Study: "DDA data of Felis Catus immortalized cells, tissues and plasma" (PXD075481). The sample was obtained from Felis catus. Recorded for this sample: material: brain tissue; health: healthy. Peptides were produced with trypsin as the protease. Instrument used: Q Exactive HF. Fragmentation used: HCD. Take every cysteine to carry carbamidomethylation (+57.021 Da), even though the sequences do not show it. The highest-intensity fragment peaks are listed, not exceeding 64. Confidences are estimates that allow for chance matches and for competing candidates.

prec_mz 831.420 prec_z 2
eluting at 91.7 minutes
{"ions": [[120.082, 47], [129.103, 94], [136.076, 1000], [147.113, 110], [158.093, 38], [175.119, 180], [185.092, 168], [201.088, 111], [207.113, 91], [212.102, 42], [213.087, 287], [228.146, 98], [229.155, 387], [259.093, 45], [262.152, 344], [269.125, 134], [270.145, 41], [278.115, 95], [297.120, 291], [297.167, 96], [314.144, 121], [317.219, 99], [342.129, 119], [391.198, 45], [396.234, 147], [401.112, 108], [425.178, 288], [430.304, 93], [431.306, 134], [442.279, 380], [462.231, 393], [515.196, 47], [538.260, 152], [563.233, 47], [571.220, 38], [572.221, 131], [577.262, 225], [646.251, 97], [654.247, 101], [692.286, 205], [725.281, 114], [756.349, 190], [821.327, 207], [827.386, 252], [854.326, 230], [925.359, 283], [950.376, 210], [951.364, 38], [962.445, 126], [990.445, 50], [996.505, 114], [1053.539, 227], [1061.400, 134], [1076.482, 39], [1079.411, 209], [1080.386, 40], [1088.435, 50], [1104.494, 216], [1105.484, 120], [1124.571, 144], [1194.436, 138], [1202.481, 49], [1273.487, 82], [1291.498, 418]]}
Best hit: (-17.03)-QGGAQLAGPAAEADPLGR [very likely]
Mods: cyclisation to pyroglutamate on the N-terminus
Molecular formula: C70H112N22O25
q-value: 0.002
From protein: RING-type domain-containing protein (RNF114, A0ABI7ZDE2)
Observed mass: 1660.825 Da
Residues whose order the peaks leave open: Q1-A4, P9-D14, P15-G17
Fragment assignments: 175.119: y1 +R, 442.279: y4 +PLG, 996.505: y10, 1053.539: y11 +G, 1124.571: y12 +A, 297.120: b4, 425.178: b5 +Q, 538.260: b6 +L, 158.093: y1-NH3, 269.125: a4